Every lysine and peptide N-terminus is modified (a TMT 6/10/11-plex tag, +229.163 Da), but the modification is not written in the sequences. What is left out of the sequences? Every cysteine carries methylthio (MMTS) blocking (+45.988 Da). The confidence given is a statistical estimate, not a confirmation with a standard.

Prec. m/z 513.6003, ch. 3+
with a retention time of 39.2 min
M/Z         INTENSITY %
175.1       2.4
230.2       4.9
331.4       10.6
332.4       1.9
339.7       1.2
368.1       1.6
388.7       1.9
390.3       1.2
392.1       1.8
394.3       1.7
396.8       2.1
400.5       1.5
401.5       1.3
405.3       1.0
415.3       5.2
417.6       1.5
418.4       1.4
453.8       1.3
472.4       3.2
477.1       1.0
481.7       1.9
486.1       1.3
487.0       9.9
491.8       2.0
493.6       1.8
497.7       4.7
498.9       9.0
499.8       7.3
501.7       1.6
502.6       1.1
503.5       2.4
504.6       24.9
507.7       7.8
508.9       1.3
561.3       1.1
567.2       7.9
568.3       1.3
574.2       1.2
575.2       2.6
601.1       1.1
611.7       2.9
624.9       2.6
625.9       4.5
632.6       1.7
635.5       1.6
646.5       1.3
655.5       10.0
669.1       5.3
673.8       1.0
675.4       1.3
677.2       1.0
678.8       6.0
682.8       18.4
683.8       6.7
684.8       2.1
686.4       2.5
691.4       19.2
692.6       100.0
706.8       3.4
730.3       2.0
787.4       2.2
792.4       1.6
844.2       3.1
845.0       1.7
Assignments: 175.1 = y(1) | 487.0 = y(6) 2+ | 504.6 = b(7) 2+ | 507.7 = precursor-H2O 3+ | 567.2 = b(3) | 568.3 = b(3) M+1 | 611.7 = y(8) 2+ | 682.8 = b(8) 2+ | 730.3 = b(4) | 787.4 = b(5) | 844.2 = b(6)
Shortlist:
  STCYGGYKR | 99%
Modified residues: only the fixed ones; Chemical formula: C61[13C]8H109N15[15N]2O18S2; Calculated mass: 1537.7787 Da; Precursor mass error: +0.2 ppm; Intensity explained: 24%; Source protein: Fibrillin-1 (FBN1, P35555); Residues: 659-667; Organism: Homo sapiens; Order not shown by the fragments: T2-C3

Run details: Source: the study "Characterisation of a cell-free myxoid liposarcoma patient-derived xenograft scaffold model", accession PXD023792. The sample material stems from Homo sapiens. Conditions of this sample: material: decellularised tumour scaffold; clinical group: myxoid liposarcoma. The proteins had been digested by trypsin. The instrument in this experiment was Orbitrap Fusion; ions were fragmented by CID. The fragment scans are low resolution (about ±0.5 m/z).